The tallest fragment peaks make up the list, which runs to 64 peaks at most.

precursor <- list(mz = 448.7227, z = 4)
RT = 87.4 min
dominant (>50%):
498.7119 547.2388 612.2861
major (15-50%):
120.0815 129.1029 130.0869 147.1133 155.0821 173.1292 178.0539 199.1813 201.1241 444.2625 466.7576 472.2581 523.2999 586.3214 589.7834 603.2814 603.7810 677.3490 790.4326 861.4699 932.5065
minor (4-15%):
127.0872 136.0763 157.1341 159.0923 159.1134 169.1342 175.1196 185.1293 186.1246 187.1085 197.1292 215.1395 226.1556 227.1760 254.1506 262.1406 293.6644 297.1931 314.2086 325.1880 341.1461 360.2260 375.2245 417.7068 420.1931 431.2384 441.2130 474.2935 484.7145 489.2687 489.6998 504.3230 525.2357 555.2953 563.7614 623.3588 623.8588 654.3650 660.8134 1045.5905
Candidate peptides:
#1 GPVFAPPYEPLPENVK plus a calcium ion in place of two protons (+37.947 Da), site not determined - fairly high
Protein: DNA topoisomerase 1 (TOP1, P11387) | Location: 224-239 | Neutral mass: 1790.862 Da
Matched peaks:
147.1133: y1
360.2260: y3
489.2687: y4
586.3214: y5
293.6644: y5^2+
563.7614: y9^2+
612.2861: y10^2+
660.8134: y11^2+
155.0821: b2
254.1506: b3
472.2581: b5
129.1029: y1-H2O
130.0869: y1-NH3
603.2814: y10-H2O^2+
127.0872: a2
226.1556: a3
444.2625: a5
341.1461: internal PEN
120.0815: imm(F)
136.0763: imm(Y)

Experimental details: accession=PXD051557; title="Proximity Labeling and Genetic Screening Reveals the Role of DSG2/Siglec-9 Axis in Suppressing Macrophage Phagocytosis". Taxon: Homo sapiens. Sample details: strain: A375 melanoma cell line; material: cells; extract: streptavidin enrichment of biotinylated proteins. The proteins were cleaved with trypsin. The instrument was Q Exactive, and the fragmentation method was HCD.